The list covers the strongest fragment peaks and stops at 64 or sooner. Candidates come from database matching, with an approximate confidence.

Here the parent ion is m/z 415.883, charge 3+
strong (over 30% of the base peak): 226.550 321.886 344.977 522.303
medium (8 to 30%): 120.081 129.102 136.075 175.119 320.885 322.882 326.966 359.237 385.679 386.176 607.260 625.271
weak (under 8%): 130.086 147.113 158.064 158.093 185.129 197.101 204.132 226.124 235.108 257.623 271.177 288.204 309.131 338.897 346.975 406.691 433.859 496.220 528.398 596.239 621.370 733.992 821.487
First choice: GGGHTSQVYALR
How sure: more likely than not
Not ruled out: GGGHTSQVYAIR [less likely]
Ions assigned (first sequence): 136.075 -> imm. Y, 158.093 -> y1-NH3, 175.119 -> y1, 271.177 -> y2-NH3, 288.204 -> y2, 309.131 -> b4, 359.237 -> y3, 522.303 -> y4, 607.260 -> b7-H2O, 621.370 -> y5, 625.271 -> b7

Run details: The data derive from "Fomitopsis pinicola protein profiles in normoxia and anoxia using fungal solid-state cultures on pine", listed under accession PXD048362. In terms of species, the sample is from Fomitopsis pinicola. The proteins were cleaved with trypsin. MS used: Orbitrap Exploris 480.